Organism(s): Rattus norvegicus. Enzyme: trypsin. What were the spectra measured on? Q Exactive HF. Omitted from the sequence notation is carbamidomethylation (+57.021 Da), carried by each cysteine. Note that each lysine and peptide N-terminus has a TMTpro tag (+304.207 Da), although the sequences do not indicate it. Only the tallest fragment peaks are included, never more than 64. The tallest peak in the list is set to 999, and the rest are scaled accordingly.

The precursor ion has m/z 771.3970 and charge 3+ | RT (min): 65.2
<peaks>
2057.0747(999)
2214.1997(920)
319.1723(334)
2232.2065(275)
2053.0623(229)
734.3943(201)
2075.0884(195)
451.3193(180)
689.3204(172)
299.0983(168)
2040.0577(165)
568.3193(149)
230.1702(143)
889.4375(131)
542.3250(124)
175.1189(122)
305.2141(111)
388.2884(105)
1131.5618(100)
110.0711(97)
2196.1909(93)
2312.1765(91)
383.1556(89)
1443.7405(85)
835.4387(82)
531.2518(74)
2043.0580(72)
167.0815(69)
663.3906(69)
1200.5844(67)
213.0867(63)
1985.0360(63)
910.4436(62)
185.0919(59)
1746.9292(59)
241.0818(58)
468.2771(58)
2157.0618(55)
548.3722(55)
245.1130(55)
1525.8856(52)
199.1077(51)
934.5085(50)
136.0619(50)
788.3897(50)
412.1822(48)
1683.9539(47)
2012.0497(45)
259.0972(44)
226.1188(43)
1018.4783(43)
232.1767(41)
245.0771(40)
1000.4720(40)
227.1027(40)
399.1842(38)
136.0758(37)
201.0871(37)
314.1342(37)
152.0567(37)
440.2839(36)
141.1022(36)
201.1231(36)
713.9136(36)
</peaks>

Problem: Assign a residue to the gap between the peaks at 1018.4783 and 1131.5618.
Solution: The gap equals 113.0835 and corresponds to leucine or isoleucine (L/I), which has a residue mass of 113.0841.

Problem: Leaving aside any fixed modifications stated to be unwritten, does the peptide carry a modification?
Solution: Yes, it is modified: phosphorylation on S4.

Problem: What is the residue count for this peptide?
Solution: Number of residues: 15.

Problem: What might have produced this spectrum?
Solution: YKNS(ph)LETVGTPDSGR
Match probability: 99%

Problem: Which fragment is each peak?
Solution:
319.1723 y3
689.3204 y7
889.4375 y9
542.3250 b4-H3PO4++
175.1189 y1
305.2141 cleaved tag
1131.5618 y11
2312.1765 precursor
531.2518 y5
663.3906 b6-H3PO4++
1200.5844 y12-H3PO4
1746.9292 y14-H3PO4
468.2771 b1
1525.8856 b8-H3PO4
788.3897 y8
1683.9539 b10-H3PO4
1018.4783 y10
1000.4720 y10-H2O
136.0758 imm(Y)
314.1342 TPD internal
440.2839 a1
713.9136 b7-H3PO4++